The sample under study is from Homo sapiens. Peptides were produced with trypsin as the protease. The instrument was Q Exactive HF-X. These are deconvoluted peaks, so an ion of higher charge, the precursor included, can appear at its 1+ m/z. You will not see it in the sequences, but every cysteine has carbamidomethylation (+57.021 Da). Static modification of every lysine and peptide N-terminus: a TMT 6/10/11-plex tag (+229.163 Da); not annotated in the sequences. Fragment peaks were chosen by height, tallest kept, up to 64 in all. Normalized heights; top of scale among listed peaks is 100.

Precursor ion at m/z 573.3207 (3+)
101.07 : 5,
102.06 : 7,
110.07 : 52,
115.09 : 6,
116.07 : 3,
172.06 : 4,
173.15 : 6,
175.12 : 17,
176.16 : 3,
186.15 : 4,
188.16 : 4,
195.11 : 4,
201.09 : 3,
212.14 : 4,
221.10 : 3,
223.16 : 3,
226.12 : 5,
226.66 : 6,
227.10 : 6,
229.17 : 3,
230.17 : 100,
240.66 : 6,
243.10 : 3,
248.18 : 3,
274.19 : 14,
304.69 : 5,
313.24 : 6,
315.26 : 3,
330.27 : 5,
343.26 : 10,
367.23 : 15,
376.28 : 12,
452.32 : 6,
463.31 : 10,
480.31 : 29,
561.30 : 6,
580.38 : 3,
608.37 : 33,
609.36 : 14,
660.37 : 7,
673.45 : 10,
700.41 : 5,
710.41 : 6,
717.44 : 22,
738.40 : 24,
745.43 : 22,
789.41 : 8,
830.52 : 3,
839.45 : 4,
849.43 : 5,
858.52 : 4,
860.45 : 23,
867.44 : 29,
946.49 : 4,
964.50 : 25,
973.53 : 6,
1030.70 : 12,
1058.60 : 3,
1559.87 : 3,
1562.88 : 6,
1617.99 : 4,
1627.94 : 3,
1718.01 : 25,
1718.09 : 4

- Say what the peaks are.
  175.12 [y1], 274.19 [y2], 561.30 [y5], 660.37 [y6], 789.41 [y7], 860.45 [y8], 973.53 [y9], 367.23 [b1], 480.31 [b2], 240.66 [b2^2], 608.37 [b3], 304.69 [b3^2], 745.43 [b4], 858.52 [b5], 1058.60 [b7], 452.32 [a2], 580.38 [a3], 717.44 [a4], 830.52 [a5], 101.07 [Imm-Q], 102.06 [Imm-E], 110.07 [Imm-H], 230.17 [intact tag]

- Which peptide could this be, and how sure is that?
  HLQHLAEVSAEVR
How sure: firm

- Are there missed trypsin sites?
  Missed sites: 0.

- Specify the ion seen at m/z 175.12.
  mz=175.12; ion=y1; description=the last residue (R), charge 1+